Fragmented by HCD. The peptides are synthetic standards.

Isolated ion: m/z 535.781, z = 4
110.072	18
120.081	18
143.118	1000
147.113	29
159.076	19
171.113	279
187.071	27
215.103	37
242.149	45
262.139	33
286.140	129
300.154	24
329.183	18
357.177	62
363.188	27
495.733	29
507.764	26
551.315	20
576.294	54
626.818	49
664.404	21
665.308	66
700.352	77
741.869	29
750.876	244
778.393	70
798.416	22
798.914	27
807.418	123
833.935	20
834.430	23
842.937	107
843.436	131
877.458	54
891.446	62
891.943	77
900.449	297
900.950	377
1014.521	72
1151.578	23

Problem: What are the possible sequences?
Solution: GIAVDALTFTHHVISNTTDK
ID confidence: 99%

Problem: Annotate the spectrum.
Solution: 147.113 = y1, 262.139 = y2, 363.188 = y3, 665.308 = y6, 778.393 = y7, 877.458 = y8, 1014.521 = y9, 507.764 = y9²⁺, 1151.578 = y10, 576.294 = y10²⁺, 626.818 = y11²⁺, 700.352 = y12²⁺, 750.876 = y13²⁺, 807.418 = y14²⁺, 842.937 = y15²⁺, 900.449 = y16²⁺, 171.113 = b2, 242.149 = b3, 741.869 = y13-H2O²⁺, 798.416 = y14-H2O²⁺, 833.935 = y15-H2O²⁺, 834.430 = y15-NH3²⁺, 891.446 = y16-H2O²⁺, 891.943 = y16-NH3²⁺, 143.118 = a2, 159.076 = int. DA-CO, 187.071 = int. DA, 215.103 = int. VD, 286.140 = int. AVD, 300.154 = int. DAL, 357.177 = int. AVDA, 110.072 = imm. H, 120.081 = imm. F, 798.914 = y14-H2O²⁺+i, 843.436 = y15²⁺+i, 900.950 = y16²⁺+i

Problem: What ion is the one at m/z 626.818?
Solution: m/z 626.818 is due to y11²⁺, that is, the last 11 residues (THHVISNTTDK), charge 2+.

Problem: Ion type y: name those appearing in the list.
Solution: y1, y2, y3, y6, y7, y8, y9, y10, y11, y12, y13, y14, y15 and y16.

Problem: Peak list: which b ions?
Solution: b2 and b3.